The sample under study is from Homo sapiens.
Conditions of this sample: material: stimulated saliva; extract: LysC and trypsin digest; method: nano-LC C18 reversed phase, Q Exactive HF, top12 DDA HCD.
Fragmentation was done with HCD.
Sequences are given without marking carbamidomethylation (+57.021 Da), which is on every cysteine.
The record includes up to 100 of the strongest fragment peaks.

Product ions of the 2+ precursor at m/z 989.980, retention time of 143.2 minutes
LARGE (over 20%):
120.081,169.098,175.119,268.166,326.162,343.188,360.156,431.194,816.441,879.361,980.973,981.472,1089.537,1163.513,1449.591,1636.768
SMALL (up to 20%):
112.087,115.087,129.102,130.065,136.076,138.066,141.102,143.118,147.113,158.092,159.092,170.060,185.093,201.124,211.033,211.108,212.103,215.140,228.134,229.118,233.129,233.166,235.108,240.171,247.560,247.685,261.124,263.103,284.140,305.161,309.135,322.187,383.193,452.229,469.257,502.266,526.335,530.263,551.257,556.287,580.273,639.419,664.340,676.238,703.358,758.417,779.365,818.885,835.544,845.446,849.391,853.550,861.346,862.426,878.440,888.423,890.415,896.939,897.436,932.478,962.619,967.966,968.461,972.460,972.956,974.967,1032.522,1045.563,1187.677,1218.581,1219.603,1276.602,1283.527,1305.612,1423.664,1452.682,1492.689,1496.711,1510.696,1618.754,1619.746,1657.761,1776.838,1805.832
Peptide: WRPSFSEGTDLFSFFR
Chance of being right: 99%
Formula: C94H127N23O25; Calculated monoisotopic mass: 1977.9373 Da; Explained intensity: 60%; Cleavages seen: 13 of 15; From protein: Alpha-2-macroglobulin-like protein 1 (A2ML1, A8K2U0); Location: 661-676; Precursor neutral mass: 1977.945 Da
Assignments: 175.119 y(1); 322.187 y(2); 469.257 y(3); 556.287 y(4); 703.358 y(5); 816.441 y(6); 1032.522 y(8); 1089.537 y(9); 1218.581 y(10); 1305.612 y(11); 1452.682 y(12); 1636.768 y(14); 818.885 y(14)^2+; 896.939 y(15)^2+; 343.188 b(2); 890.415 b(7); 1163.513 b(10); 1276.602 b(11); 1423.664 b(12); 1510.696 b(13); 1657.761 b(14); 158.092 y(1)-NH3; 305.161 y(2)-NH3; 452.229 y(3)-NH3; 1618.754 y(14)-H2O; 1619.746 y(14)-NH3; 888.423 y(15)-NH3^2+; 326.162 b(2)-NH3; 1492.689 b(13)-H2O; 862.426 a(7); 980.973 prec-H2O^2+; 981.472 prec-NH3^2+; 185.093 int. PS; 201.124 int. DL-CO; 229.118 int. DL; 235.108 int. SF; 112.087 Imm-R-NH3; 120.081 Imm-F; 159.092 Imm-W; 897.436 y(15)^2+ isotope